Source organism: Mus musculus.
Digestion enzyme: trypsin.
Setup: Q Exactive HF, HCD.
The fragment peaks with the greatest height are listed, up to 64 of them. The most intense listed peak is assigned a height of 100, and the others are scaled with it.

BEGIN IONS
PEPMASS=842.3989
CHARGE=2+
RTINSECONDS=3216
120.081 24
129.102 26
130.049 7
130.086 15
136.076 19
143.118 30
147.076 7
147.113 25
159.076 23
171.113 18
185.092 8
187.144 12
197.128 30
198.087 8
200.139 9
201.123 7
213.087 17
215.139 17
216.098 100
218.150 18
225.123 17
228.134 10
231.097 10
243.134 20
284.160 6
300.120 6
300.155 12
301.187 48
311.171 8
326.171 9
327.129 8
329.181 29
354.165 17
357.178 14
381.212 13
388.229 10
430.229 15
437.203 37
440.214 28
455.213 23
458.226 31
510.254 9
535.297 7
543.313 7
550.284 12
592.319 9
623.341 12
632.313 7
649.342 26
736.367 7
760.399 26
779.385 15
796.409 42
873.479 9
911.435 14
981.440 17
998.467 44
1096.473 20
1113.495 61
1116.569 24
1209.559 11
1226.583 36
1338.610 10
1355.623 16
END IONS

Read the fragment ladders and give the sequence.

The uncharged mass of the precursor at m/z 842.3989 (2+) is 1682.783 Da.

We read the y series from the C-terminus, starting from water plus a proton (19.018):
y? 388.229: +369.211 = an open gap
y? 535.297: +147.068 = F
y? 592.319: +57.022 = G
y? 649.342: +57.023 = G
y? 796.409: +147.067 = F
y? 911.435: +115.026 = D
y? 998.467: +87.032 = S
y? 1113.495: +115.028 = D
y? 1226.583: +113.088 = L/I
y? 1355.623: +129.040 = E
The gap from the last y ion to the whole peptide (MH+) is 328.17, which corresponds to an open gap

b ions: N-terminus first, starting mass one proton (1.007):
b2 159.076: +158.069 = possibly A + S, or G + T (order not shown)
b3 216.098: +57.022 = G
b4 329.181: +113.083 = L/I
b5 458.226: +129.045 = E

Result: [158.069]GLELDSDFGGF[369.211], incomplete where a mass is shown. Each L may be isoleucine.

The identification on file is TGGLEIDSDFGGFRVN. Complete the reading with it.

TG accounts for the 158.069 gap (calc. 158.069).
RVN accounts for the 369.211 gap (calc. 369.212).
Its calculated mass is 1682.790 Da, and the precursor gives 1682.783.

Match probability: 99%
Annotation: b3 216.098; y10 1113.495; a4 301.187; y9 998.467; y7 796.409; y11 1226.583; b5 458.226; GL-CO internal 143.118; b4 329.181; b5-H2O 440.214; y6 649.342; imm F 120.081; b2 159.076; y10-NH3 1096.473; LE internal 243.134; GL internal 171.113; LE-CO internal 215.139; LE-H2O internal 225.123; y9-NH3 981.440; y12 1355.623; a5 430.229; y7-NH3 779.385; GGLE internal 357.178; y8 911.435; GLE internal 300.155; y11-NH3 1209.559; y3 388.229; GGL internal 228.134; y5 592.319; b4-H2O 311.171; b3-H2O 198.087; y4 535.297; y6-NH3 632.313